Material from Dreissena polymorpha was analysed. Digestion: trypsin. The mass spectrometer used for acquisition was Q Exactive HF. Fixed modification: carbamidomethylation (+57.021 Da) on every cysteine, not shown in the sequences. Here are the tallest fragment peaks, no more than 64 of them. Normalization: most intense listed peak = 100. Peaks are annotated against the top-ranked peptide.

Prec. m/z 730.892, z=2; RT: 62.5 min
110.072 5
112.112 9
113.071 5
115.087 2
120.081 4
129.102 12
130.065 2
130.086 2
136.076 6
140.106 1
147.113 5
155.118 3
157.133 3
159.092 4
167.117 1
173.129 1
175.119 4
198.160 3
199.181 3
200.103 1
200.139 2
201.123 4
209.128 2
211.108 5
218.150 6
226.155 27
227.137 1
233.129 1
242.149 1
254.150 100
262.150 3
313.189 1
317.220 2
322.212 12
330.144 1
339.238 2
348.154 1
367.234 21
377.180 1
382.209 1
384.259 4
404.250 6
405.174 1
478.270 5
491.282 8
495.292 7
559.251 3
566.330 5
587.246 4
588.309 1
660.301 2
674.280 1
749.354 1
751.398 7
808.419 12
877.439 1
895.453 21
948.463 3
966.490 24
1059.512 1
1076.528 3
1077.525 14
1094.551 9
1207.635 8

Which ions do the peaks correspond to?
b2 254.15, a2 226.16, y10 966.49, y9 895.45, b3 367.23, y11-NH3 1077.53, y1-H2O 129.10, y8 808.42, y11 1094.55, a1 112.11, y5 491.28, y12 1207.64, b4 495.29, y7 751.40, imm. Y 136.08, y2 218.15, y4 404.25, b5 566.33, y1 147.11, b4-NH3 478.27, y2-NH3 201.12, y11-H2O 1076.53, y1-NH3 130.09, a3 339.24, y3 317.22, y2-H2O 200.14, internal IQ 242.15, b1 140.11, internal QA 200.10, y9-H2O 877.44, internal SGPY 405.17, internal PYS-H2O 330.14, internal IQA 313.19, internal PYS 348.15

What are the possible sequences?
{"[Delta:H(2)C(2)]-LNIQASGPYSSVAK": 0.85}

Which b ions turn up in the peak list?
b1, b2, b3, b4 and b5.

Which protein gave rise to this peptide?
Jacalin-type lectin domain-containing protein (DPMN_031971, A0A9D4RJL3), residues 117 to 130; number of other genes with the same peptide: 3.